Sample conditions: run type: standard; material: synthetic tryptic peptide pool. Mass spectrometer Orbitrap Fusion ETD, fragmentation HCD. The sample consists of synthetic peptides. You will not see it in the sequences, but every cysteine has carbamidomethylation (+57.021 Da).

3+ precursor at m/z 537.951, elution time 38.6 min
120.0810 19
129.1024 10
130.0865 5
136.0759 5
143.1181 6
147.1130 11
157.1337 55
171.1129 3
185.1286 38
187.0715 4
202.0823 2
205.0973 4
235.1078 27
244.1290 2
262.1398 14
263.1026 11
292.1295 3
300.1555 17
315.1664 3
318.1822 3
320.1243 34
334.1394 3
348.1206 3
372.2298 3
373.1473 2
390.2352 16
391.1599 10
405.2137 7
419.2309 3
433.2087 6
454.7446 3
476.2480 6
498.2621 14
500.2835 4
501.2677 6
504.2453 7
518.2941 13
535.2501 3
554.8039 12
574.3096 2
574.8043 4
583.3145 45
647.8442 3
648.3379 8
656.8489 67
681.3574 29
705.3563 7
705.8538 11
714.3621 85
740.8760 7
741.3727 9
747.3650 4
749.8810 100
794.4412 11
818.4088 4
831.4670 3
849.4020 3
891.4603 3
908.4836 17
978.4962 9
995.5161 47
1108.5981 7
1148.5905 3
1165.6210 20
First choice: IADFGLSNLYQKDK - 99%
Molecular formula: C73H114N18O23
Monoisotopic mass: 1610.8304 Da
Share of listed intensity explained: 98%
Cleavages seen: 13 of 13
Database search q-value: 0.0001
Measured neutral mass: 1610.831 Da
Residues whose order the peaks leave open: none
Annotation: 749.8810 = y13^2 | 714.3621 = y12^2 | 656.8489 = y11^2 | 157.1337 = a2 | 995.5161 = y8 | 583.3145 = y10^2 | 185.1286 = b2 | 320.1243 = internal DFG | 681.3574 = y5 | 235.1078 = internal DF-28 | 1165.6210 = y10 | 120.0810 = F immonium | 908.4836 = y7 | 300.1555 = b3 | 390.2352 = y3 | 262.1398 = y2 | 498.2621 = y8^2 | 518.2941 = y4 | 554.8039 = y9^2 | 705.8538 = y12-17^2 | 794.4412 = y6 | 147.1130 = y1 | 263.1026 = internal DF | 391.1599 = internal ADFG | 129.1024 = y1-18 | 741.3727 = y13-17^2 | 978.4962 = y8-17 | 648.3379 = y11-17^2 | 740.8760 = y13-18^2 | 405.2137 = internal LYQ | 705.3563 = y12-18^2 | 1108.5981 = y9 | 504.2453 = b5 | 501.2677 = y4-17 | 433.2087 = internal DFGL | 476.2480 = a5 | 143.1181 = internal GL-28 | 130.0865 = y1-17 | 136.0759 = Y immonium | 187.0715 = internal AD | 205.0973 = internal FG | 500.2835 = y4-18 | 818.4088 = b8 | 574.8043 = y10-17^2 | 292.1295 = internal YQ | 315.1664 = internal LSN | 891.4603 = y7-17 | 171.1129 = internal GL | 318.1822 = internal FGL | 372.2298 = y3-18 | 647.8442 = y11-18^2 | 1148.5905 = y10-17 | 454.7446 = y7^2 | 334.1394 = internal ADF | 535.2501 = internal YQKD | 202.0823 = internal SN | 574.3096 = y10-18^2 | 244.1290 = y2-18